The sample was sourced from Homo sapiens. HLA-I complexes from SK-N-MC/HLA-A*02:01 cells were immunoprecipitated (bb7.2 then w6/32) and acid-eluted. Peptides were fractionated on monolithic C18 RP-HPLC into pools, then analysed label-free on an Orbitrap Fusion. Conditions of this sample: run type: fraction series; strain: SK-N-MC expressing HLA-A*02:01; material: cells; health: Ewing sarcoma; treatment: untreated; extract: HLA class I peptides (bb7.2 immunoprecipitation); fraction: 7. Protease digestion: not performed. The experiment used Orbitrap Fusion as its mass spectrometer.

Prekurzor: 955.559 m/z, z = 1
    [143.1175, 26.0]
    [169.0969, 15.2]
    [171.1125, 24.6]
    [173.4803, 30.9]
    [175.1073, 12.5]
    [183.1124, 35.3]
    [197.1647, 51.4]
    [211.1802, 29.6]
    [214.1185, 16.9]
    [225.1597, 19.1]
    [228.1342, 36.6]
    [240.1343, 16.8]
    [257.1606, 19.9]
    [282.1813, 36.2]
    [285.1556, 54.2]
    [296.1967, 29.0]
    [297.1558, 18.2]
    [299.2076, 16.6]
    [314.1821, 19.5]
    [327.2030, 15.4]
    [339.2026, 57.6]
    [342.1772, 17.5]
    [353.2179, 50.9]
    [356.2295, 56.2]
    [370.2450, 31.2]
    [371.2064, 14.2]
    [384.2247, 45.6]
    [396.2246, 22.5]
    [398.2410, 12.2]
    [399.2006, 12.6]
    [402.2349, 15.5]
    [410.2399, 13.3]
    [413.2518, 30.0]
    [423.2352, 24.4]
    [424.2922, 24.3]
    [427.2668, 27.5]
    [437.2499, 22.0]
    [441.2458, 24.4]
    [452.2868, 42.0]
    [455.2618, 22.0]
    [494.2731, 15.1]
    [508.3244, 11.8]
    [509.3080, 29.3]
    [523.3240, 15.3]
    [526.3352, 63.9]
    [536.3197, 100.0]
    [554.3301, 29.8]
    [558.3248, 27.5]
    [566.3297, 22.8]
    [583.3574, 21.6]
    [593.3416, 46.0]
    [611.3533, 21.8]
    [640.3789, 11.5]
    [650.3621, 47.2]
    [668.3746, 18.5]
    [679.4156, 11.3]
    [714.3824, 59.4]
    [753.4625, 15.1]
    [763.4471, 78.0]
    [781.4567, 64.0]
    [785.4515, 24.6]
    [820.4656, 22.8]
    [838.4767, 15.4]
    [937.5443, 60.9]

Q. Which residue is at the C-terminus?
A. That is valine (V).

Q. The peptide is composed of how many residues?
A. The peptide is 12 residues long.

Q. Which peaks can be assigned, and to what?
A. a2 (143.1175); b2 (171.1125); y2 (175.1073); internal GVG (214.1185); b3 (228.1342); a4 (257.1606); b4 (285.1556); y4-H2O (327.2030); a5 (370.2450); b5 (398.2410); y5 (402.2349); a6 (427.2668); b6-H2O (437.2499); b6 (455.2618); a7 (526.3352); b7-H2O (536.3197); b7 (554.3301); y7 (558.3248); a8 (583.3574); b8-H2O (593.3416); b8 (611.3533); a9 (640.3789); b9-H2O (650.3621); b9 (668.3746); a10 (753.4625); b10-H2O (763.4471); b10 (781.4567); y10 (785.4515); b11-H2O (820.4656); b11 (838.4767); parent-H2O (937.5443)

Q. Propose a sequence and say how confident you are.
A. GLGGLGVGGLGV [firm]